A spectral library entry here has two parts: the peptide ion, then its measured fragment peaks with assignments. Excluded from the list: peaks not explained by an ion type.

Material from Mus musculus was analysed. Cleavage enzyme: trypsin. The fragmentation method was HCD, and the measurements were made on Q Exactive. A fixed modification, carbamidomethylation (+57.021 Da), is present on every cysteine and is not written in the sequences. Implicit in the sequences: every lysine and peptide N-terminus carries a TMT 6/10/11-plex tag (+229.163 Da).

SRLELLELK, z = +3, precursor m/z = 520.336
(102.055, 180) <imm. E>
(230.170, 971) <intact tag>
(358.217, 191) <b4++>
(376.275, 999) <y1>
(414.760, 416) <b5++>
(471.302, 192) <b6++>
(489.359, 662) <y2>
(535.823, 262) <b7++>
(600.392, 108) <y3-H2O>
(618.401, 393) <y3>
(687.433, 135) <a4>
(698.402, 246) <b4-NH3>
(715.429, 219) <b4>
(731.484, 217) <y4>
(800.517, 175) <a5>
(811.486, 149) <b5-NH3>
(828.512, 259) <b5>
(1042.646, 87) <a7>
(1070.640, 133) <b7>
Confidence: high, 95%

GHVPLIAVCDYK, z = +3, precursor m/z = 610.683
(110.071, 66) <imm. H>
(133.043, 101) <imm. C(cam)>
(136.075, 108) <imm. Y>
(143.118, 66) <internal AV-CO>
(171.113, 26) <internal AV>
(183.149, 244) <internal PL-CO>
(185.128, 31) <internal IA>
(211.144, 215) <internal PL>
(230.170, 383) <intact tag>
(262.163, 195) <b3++>
(276.064, 96) <internal CD>
(287.191, 51) <b1>
(310.689, 506) <b4++>
(324.227, 55) <internal PLI>
(367.231, 715) <b5++>
(376.275, 524) <y1>
(395.265, 29) <internal PLIA>
(396.255, 67) <a2>
(423.773, 157) <b6++>
(424.250, 462) <b2>
(459.291, 65) <b7++>
(495.324, 175) <a3>
(522.315, 35) <y2-NH3>
(523.318, 999) <b3>
(539.338, 478) <y2>
(620.370, 36) <b4>
(654.365, 232) <y3>
(705.461, 45) <a5>
(733.455, 162) <b5>
(814.395, 324) <y4>
(846.540, 56) <b6>
(913.463, 110) <y5>
(917.575, 45) <b7>
(984.500, 96) <y6>
Confidence: very high, 99%